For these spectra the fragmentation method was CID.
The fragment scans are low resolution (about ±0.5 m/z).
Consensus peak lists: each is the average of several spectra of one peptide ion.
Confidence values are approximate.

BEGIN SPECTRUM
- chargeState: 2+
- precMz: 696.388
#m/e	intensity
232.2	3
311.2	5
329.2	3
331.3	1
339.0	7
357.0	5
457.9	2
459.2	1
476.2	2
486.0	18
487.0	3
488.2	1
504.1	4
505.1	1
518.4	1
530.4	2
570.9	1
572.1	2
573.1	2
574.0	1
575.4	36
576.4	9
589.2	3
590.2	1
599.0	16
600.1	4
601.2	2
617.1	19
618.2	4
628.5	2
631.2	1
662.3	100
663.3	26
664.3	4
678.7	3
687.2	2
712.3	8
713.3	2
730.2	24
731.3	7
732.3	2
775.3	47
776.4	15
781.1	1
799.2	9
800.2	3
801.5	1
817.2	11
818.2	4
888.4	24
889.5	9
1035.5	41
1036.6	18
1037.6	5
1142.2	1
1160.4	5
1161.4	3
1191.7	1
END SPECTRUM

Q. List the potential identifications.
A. EAGVFLISPFVGR, high

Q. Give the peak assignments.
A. 662.3 = y6 | 775.3 = y7 | 1035.5 = y9 | 575.4 = y5 | 663.3 = y6 13C | 888.4 = y8 | 730.2 = b7 | 617.1 = b6 | 1036.6 = y9 13C | 486.0 = b5-H2O | 599.0 = b6-H2O | 776.4 = y7 13C | 817.2 = b8 | 889.5 = y8 13C | 799.2 = b8-H2O | 576.4 = y5 13C | 712.3 = b7-H2O | 731.3 = b7 13C | 339.0 = b4-H2O | 1160.4 = b11 | 357.0 = b4 | 504.1 = b5 | 600.1 = b6-H2O 13C | 618.2 = b6 13C | 818.2 = b8 13C | 487.0 = b5-H2O 13C | 232.2 = y2 | 1161.4 = b11 13C | 800.2 = b8-H2O 13C | 329.2 = a4 | 589.2 = a6 | 687.2 = parent-H2O^2 | 713.3 = b7-H2O 13C | 505.1 = b5 13C

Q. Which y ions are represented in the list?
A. y2, y5, y6, y7, y8 and y9.

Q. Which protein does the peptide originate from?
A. Transaldolase B (talB, P0A870), residues 169 to 181 (shared; other genes: 1).

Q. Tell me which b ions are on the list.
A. b4, b5, b6, b7, b8 and b11.

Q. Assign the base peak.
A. The peak at m/z 662.3 belongs to y6, i.e. the last 6 residues (SPFVGR), charge 1+.